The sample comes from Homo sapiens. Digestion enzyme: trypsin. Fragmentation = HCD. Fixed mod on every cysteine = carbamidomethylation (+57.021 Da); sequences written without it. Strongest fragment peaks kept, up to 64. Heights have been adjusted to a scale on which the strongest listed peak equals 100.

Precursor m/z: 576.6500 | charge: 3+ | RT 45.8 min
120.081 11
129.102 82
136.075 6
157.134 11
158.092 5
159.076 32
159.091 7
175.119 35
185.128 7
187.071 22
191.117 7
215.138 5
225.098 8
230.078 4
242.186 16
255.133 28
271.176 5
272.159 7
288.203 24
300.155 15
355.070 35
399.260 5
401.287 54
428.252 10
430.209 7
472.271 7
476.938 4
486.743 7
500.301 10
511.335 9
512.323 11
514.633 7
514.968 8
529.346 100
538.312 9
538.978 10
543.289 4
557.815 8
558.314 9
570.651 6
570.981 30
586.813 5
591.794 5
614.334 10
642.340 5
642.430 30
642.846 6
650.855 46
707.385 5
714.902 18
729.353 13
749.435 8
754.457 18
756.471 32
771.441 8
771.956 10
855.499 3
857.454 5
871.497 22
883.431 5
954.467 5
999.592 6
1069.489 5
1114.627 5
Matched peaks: 529.346 (y4); 401.287 (y3); 650.855 (y10^2); 175.119 (y1); 756.471 (y6); 159.076 (a2); 642.430 (y5); 570.981 (precursor-NH3^3); 288.203 (y2); 187.071 (b2); 871.497 (y7); 714.902 (y11^2); 242.186 (int. LK); 300.155 (b3); 729.353 (b6); 512.323 (y4-NH3); 157.134 (int. AL-CO); 428.252 (b4); 500.301 (y8^2); 614.334 (b5); 558.314 (y9^2+i); 538.312 (y13^3); 511.335 (y4-H2O); 514.968 (y12^3+i); 771.441 (y12^2); 557.815 (y9^2); 430.209 (int. KWD); 514.633 (y12^3); 159.091 (W immonium); 486.743 (b8^2); 185.128 (int. AL); 272.159 (a3); 570.651 (precursor-H2O^3); 642.846 (y10-NH3^2+i); 999.592 (y8); 642.340 (y10-NH3^2); 1069.489 (b9-NH3); 857.454 (b7); 158.092 (y1-NH3); 271.176 (y2-NH3); 954.467 (b8-H2O); 1114.627 (y9); 591.794 (b10-NH3^2); 476.938 (y11^3); 230.078 (int. DN); 543.289 (int. LKWD)
Putative peptide: N[Deamidated]ALKWDKDNLQILR [0.99]
PTMs: deamidation on N1
Elemental formula: C77H126N22O23
Monoisotopic mass: 1726.9366 Da
Precursor mass error: -4.9 ppm
Cleavages seen: 13 of 13
Species: Homo sapiens
Measured neutral mass: 1726.928 Da
Residues whose order the peaks leave open: none